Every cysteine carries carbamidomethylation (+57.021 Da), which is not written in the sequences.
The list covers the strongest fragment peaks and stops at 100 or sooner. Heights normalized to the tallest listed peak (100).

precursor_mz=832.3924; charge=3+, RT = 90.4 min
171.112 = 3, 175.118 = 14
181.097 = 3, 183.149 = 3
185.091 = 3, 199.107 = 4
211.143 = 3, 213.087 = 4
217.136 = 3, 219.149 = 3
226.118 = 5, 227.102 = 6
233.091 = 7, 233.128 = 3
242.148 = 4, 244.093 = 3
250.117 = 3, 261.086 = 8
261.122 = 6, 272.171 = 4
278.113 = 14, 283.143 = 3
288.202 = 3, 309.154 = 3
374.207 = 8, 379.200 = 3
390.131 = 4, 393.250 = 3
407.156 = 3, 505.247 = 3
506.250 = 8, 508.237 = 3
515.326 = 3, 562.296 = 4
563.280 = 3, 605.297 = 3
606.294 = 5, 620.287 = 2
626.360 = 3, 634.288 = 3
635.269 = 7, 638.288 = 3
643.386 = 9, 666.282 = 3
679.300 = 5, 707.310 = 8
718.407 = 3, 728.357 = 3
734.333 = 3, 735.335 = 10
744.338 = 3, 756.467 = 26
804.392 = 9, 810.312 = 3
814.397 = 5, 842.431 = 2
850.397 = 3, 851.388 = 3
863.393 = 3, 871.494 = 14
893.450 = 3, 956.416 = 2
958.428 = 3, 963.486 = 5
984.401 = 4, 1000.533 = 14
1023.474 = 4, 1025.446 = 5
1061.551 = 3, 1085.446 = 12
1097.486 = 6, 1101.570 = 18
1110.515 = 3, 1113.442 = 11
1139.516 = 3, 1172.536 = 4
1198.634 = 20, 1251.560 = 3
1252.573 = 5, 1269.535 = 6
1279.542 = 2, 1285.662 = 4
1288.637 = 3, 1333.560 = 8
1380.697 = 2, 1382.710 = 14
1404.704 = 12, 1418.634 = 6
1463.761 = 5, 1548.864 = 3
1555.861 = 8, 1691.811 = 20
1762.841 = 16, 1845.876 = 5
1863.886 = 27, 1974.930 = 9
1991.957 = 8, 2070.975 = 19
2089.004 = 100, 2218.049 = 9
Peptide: YNEPQTAGTEPSPTEDIQNLLR and a sodium ion in place of a proton (+21.982 Da), position not fixed by the fragments
Reliability: 90%
Measured neutral mass: 2494.155 Da
Assigned peaks: y1 175.118, y2 288.202, y4 515.326, y5 643.386, y6 756.467, y7 871.494, y8 1000.533, y9 1101.570, y10 1198.634, y11 1285.662, y12 1382.710, y15 1691.811, y16 1762.841, y17 1863.886, y18 1991.957, y19 2089.004, y20 2218.049, b2 278.113, b3 407.156, b10 1113.442, y5-NH3 626.360, y17-H2O 1845.876, y18-NH3 1974.930, y19-H2O 2070.975, b2-NH3 261.086, b3-NH3 390.131, a2 250.117, a10 1085.446, internal PT-CO 171.112, internal PT-H2O 181.097, internal PS 185.091, internal PT 199.107, internal PQ 226.118, internal EP 227.102, internal IQ 242.148, internal NE 244.093

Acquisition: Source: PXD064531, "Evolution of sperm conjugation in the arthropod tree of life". Recorded for this sample: organism: Cuerna striata; material: spermatostyles (pooled from several males); extract: SDS-PAGE gel slice, in-gel tryptic digest; fraction: gel slice 3. Digestion enzyme: trypsin. MS instrument: Orbitrap Fusion Lumos.